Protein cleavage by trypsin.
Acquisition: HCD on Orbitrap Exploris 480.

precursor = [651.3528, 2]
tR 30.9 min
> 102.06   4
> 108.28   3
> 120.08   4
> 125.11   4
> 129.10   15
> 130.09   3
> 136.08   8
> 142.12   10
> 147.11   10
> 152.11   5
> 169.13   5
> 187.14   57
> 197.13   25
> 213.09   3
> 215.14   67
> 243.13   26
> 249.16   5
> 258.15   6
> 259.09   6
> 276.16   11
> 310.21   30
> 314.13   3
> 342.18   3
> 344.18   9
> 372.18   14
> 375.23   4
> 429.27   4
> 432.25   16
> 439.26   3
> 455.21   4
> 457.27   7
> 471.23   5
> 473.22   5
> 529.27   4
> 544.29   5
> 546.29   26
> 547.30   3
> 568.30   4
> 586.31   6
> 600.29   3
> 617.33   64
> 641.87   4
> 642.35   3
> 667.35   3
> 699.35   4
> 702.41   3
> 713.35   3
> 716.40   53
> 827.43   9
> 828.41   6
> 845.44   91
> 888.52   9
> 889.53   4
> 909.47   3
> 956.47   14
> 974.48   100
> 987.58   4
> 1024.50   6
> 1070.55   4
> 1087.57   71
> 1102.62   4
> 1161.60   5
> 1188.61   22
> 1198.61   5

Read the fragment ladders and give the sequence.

A neutral mass of 1300.691 Da follows from the precursor at m/z 651.3528 with charge 2+.

In the y series, reading runs from the C-terminus and begins at water plus a proton (19.018):
y1 147.11: +128.09 = K
y2 276.16: +129.05 = E
y3 375.23: +99.07 = V
y4 432.25: +57.02 = G
y5 546.29: +114.04 = N
y6 617.33: +71.04 = A
y7 716.40: +99.07 = V
y8 845.44: +129.04 = E
y9 974.48: +129.04 = E
y10 1087.57: +113.09 = L/I
y11 1188.61: +101.04 = T
Intact peptide (MH+) less the final y ion: 113.09 = L/I

b ladder, read from the N-terminal end, beginning with a proton (1.007):
b2 215.14: +214.13 = maybe L/I + T; order not shown
b4 457.27: +242.13 = maybe E + L/I, or K + N; order not shown
b5 586.31: +129.04 = E

The match is LTLEEVANGVEK (calculated mass 1300.687 Da). The steps do not tell L from I, so the letters chosen there are not shown by the ladders.

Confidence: confident
Fragment ions: immonium E at 102.06; y1-H2O at 129.10; y1-NH3 at 130.09; y1 at 147.11; a2 at 187.14; b2-H2O at 197.13; b2 at 215.14; LE internal at 243.13; y2-H2O at 258.15; EE internal at 259.09; y2 at 276.16; b3-H2O at 310.21; VANG internal at 342.18; TLE internal at 344.18; LEE internal at 372.18; y3 at 375.23; a4 at 429.27; y4 at 432.25; b4-H2O at 439.26; b4 at 457.27; TLEE internal at 473.22; y5-NH3 at 529.27; y10(2+) at 544.29; y5 at 546.29; b5-H2O at 568.30; b5 at 586.31; y6-NH3 at 600.29; y6 at 617.33; parent-H2O(2+) at 642.35; y7 at 716.40; y8-H2O at 827.43; y8-NH3 at 828.41; y8 at 845.44; b9-H2O at 909.47; y9-H2O at 956.47; y9 at 974.48; y10-NH3 at 1070.55; y10 at 1087.57; y11 at 1188.61